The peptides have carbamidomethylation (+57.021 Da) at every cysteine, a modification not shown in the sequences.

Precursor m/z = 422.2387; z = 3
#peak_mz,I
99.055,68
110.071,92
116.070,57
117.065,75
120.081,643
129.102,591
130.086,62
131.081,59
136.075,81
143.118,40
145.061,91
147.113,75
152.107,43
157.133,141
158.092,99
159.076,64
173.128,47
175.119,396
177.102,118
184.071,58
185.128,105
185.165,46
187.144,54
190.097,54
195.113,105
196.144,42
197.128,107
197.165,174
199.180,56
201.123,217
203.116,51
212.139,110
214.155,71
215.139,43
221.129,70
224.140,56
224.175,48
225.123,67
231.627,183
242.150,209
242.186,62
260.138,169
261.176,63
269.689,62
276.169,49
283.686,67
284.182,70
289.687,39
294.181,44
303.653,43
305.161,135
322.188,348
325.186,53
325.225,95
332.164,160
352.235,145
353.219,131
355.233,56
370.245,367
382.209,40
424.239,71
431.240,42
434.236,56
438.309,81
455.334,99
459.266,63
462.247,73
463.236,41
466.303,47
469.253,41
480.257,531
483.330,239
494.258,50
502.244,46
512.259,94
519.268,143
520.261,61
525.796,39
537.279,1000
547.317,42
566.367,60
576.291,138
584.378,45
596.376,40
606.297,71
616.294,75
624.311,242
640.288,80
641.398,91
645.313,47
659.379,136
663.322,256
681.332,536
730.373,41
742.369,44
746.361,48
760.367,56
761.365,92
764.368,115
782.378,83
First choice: KIQLTGSGGTFR (very strong)
PTMs: none
Molecular formula: C55H93N17O17
Precursor error: +0.6 ppm
Intensity explained: 63%
Bonds covered: 9 of 11
Protein match: 1-deoxy-D-xylulose-5-phosphate reductoisomerase (KIW84_046107, A0A9D4XM75)
Position in protein: 244-255
Taxon: Pisum sativum
Precursor neutral mass: 1263.694 Da
Peak identities:
y5: 537.279
immonium F: 120.081
y7: 681.332
y4: 480.257
y1: 175.119
b3: 370.245
y2: 322.188
y7-H2O: 663.322
y6: 624.311
b4: 483.330
int(IQ): 242.150
y4-H2O(2+): 231.627
y5-H2O(2+): 260.138
y7-H2O(2+): 332.164
b3-H2O: 352.235
y5-H2O: 519.268
y2-NH3: 305.161
b3-NH3: 353.219
y8-H2O: 764.368
int(LT-H2O): 197.128
a4: 455.334
y1-NH3: 158.092
int(GS): 145.061
b6: 641.398
y8: 782.378
int(GS-CO): 117.065
y4-H2O: 462.247
int(IQ-CO): 214.155
y6-H2O: 606.297
b5-NH3(2+): 284.182
b5-H2O(2+): 283.686
int(TG): 159.076
b2: 242.186
b5-H2O: 566.367
int(TG-CO): 131.081
int(IQL): 355.233
int(LT-CO): 187.144
y3-H2O(2+): 203.116
b2-H2O: 224.175
b4-NH3: 466.303
b5: 584.378
y6-H2O(2+): 303.653
int(LT): 215.139

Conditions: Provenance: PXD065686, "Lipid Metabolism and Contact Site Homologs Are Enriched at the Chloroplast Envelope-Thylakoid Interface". Species of origin: Lathyrus oleraceus. Sample conditions: material: chloroplast membrane fraction; extract: sucrose gradient membrane fraction, in-gel tryptic digest. The proteins were cleaved with trypsin. Instrument | Orbitrap Eclipse.